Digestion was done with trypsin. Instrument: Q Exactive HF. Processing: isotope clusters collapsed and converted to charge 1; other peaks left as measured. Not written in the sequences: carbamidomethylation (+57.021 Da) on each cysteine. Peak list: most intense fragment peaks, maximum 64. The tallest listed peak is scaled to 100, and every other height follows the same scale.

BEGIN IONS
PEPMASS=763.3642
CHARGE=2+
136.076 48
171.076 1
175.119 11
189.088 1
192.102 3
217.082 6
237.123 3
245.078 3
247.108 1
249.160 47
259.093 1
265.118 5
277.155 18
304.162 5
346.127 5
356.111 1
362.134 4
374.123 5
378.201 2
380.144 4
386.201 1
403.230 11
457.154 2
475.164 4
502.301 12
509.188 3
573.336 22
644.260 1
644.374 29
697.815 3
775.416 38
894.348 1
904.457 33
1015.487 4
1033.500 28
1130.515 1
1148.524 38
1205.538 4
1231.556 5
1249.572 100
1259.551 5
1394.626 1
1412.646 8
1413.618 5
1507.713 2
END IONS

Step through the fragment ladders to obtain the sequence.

The neutral mass is 1524.714 Da for the 2+ precursor at m/z 763.3642.

Start at 19.018 (water plus a proton) and follow the y series from the C-terminus:
y1 175.119: +156.101 = R
y2 304.162: +129.043 = E
y3 403.230: +99.068 = V
y4 502.301: +99.071 = V
y5 573.336: +71.035 = A
y6 644.374: +71.038 = A
y7 775.416: +131.042 = M
y8 904.457: +129.041 = E
y9 1033.500: +129.043 = E
y10 1148.524: +115.024 = D
y11 1249.572: +101.048 = T
y12 1412.646: +163.074 = Y
Last y ion to whole peptide (MH+): 113.08 = L/I

b ions read from the N-terminal end; the starting point is a proton (1.007):
b2 277.155: +276.148 = a gap consistent with L/I + Y
b3 378.201: +101.046 = T

Spectrum assigned to IYTDEEMAAVVER (calc. 1524.713 Da). These steps cannot tell L from I.

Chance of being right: 99%
Matched peaks: 1249.572 y11, 136.076 imm Y, 249.160 a2, 775.416 y7, 1148.524 y10, 904.457 y8, 644.374 y6, 1033.500 y9, 573.336 y5, 277.155 b2, 502.301 y4, 175.119 y1, 403.230 y3, 1412.646 y12, 217.082 internal TD, 265.118 internal YT, 1231.556 y11-H2O, 304.162 y2, 346.127 internal TDE, 374.123 internal DEE, 475.164 internal TDEE, 380.144 internal YTD, 1015.487 y9-H2O, 362.134 internal YTD-H2O, 237.123 internal YT-CO, 697.815 y12-H2O^2+, 509.188 internal YTDE, 245.078 internal DE, 378.201 b3, 247.108 internal YT-H2O, 259.093 internal EE, 189.088 internal TD-CO, 1130.515 y10-H2O, 1394.626 y12-H2O, 386.201 y3-NH3, 356.111 internal DEE-H2O